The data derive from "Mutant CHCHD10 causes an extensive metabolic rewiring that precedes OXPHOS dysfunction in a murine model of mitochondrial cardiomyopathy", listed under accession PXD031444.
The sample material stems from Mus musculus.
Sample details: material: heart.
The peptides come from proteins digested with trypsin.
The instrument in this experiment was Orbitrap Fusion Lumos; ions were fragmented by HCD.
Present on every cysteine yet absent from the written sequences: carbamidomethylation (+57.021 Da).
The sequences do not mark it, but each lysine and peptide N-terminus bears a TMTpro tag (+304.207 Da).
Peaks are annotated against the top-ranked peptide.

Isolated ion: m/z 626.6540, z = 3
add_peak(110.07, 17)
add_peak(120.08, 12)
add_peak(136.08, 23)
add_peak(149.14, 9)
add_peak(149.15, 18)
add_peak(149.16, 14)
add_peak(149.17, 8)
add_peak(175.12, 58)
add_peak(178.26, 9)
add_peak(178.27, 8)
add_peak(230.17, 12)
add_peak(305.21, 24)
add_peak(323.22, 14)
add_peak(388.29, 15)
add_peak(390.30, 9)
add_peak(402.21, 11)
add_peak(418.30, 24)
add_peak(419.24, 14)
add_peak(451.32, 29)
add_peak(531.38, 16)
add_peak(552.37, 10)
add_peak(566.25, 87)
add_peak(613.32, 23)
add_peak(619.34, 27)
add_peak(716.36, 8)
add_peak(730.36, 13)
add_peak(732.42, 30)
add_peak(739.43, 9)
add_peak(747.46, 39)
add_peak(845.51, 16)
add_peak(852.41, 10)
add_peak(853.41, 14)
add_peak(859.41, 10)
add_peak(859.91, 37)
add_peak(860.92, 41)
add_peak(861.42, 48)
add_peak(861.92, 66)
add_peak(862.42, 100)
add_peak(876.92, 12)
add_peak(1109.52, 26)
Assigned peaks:
y1 +R	175.12
y3 +PF	419.24
y5 +GH	613.32
y9++	566.25
b1 +I	418.30
b2 +L	531.38
b4 +TD	747.46
b10++	730.36
y3-NH3	402.21
a1	390.30
Imm-H	110.07
Imm-F	120.08
Imm-Y	136.08
intact tag	305.21
Peptide call: ILTDYGFEGHPFR, carrying a sodium ion in place of a proton (+21.982 Da) at an undetermined site
Confidence: high
Source protein: NADH dehydrogenase [ubiquinone] iron-sulfur protein 3, mitochondrial (Ndufs3, Q9DCT2)
Residues: 186-198
Neutral mass: 1876.940 Da